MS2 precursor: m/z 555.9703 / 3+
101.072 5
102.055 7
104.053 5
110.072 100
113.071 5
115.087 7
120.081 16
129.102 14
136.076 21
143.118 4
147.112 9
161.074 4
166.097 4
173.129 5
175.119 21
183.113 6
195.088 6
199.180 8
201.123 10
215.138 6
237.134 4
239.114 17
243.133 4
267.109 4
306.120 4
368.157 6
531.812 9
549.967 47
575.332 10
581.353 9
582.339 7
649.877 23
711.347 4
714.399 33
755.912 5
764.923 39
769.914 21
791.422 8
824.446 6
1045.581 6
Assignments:
175.12  y1
575.33  y5
531.81  y9 2+
581.35  y10 2+
649.88  y11 2+
714.40  y12 2+
764.92  y13 2+
239.11  b2
368.16  b3
755.91  y13-H2O 2+
549.97  parent-H2O 3+
237.13  int(HV)
267.11  int(EH)
102.06  E immonium
110.07  H immonium
120.08  F immonium
Top candidate: HTEHVFALRPVGFR
ID confidence: 0.99
Formula: C77H116N24O18
Monoisotopic mass: 1664.8899 Da
Matched intensity: 66%
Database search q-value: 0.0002
Measured neutral mass: 1664.889 Da
Order taken from the database: F6-R9, P10-F13

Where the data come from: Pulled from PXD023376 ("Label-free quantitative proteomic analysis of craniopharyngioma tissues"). This one is from Homo sapiens. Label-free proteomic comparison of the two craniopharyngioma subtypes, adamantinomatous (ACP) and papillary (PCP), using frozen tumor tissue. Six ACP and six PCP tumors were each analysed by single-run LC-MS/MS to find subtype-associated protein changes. Experimental condition: material: tumor tissue; clinical group: papillary craniopharyngioma. Proteins were subjected to digestion with trypsin. Spectra from Q Exactive Plus, fragmentation method HCD.